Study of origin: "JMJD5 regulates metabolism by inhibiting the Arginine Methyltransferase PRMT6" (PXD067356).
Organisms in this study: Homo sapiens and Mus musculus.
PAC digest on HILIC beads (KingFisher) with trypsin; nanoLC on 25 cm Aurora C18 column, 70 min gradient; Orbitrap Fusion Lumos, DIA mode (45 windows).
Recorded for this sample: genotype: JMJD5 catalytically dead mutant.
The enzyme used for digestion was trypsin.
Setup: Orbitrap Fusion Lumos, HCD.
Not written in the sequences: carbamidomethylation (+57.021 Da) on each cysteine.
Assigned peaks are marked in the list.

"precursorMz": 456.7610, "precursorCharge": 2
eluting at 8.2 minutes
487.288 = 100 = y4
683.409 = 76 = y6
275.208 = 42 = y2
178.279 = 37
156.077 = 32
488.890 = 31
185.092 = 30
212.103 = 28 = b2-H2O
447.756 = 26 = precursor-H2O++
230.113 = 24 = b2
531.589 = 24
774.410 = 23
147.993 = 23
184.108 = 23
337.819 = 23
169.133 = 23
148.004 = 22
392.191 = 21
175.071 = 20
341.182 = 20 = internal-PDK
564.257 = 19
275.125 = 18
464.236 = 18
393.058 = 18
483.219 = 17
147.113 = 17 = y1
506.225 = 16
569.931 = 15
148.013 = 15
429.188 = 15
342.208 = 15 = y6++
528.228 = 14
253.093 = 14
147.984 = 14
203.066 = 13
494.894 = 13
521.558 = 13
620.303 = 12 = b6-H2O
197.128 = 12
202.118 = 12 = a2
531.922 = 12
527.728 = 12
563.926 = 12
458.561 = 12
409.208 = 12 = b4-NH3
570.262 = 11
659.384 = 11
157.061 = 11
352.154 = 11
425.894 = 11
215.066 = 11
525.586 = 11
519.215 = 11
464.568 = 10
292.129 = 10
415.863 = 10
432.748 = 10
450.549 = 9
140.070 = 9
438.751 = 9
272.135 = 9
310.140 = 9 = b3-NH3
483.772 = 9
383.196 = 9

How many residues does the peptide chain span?
8 amino acid residues.

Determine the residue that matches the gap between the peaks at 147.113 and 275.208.
Peak-to-peak difference 128.095; matches lysine (K), residue mass 128.095.

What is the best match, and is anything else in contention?
1. QTPVPDKK (confidence 95%)

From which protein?
Kinesin-like protein KIF3A (KIF3A, Q9Y496, Homo sapiens), residues 632 to 639 (not unique: other genes encoding it, 1).

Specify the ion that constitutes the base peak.
The ion y4 gives the peak at m/z 487.288; it corresponds to the last 4 residues (PDKK), charge 1+.